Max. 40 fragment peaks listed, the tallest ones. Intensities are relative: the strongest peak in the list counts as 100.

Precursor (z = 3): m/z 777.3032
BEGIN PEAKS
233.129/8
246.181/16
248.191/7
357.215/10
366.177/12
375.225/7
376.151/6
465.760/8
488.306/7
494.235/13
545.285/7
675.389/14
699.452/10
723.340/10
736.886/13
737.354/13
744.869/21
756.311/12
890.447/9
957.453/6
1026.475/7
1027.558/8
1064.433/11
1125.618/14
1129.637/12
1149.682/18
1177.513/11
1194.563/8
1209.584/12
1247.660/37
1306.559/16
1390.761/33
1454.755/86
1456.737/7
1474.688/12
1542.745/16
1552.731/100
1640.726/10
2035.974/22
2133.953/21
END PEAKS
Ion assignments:
| m/z | ion |
|---|---|
| 723.340 | y6 |
| 957.453 | y8 |
| 366.177 | b3 |
| 494.235 | b4 |
| 1026.475 | y9-H3PO4 |
| 1194.563 | y11-H3PO4 |
Possible peptides: {"DLHQPS[Phospho]LS[Phospho]PAS[Phospho]PHSQGFER": 0.85, "something else": 0.15}
Chemical formula: C90H139N28O39P3
Calculated monoisotopic mass: 2328.8967 Da
Explained intensity: 8%
Neutral mass: 2328.888 Da

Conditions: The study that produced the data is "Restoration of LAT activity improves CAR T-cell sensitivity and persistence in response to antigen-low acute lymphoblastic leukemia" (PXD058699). The sample originates from Homo sapiens. Cleaved with trypsin. MS used: Q Exactive HF-X. Where isotope peaks gave a fragment's charge, it was converted to its singly charged m/z.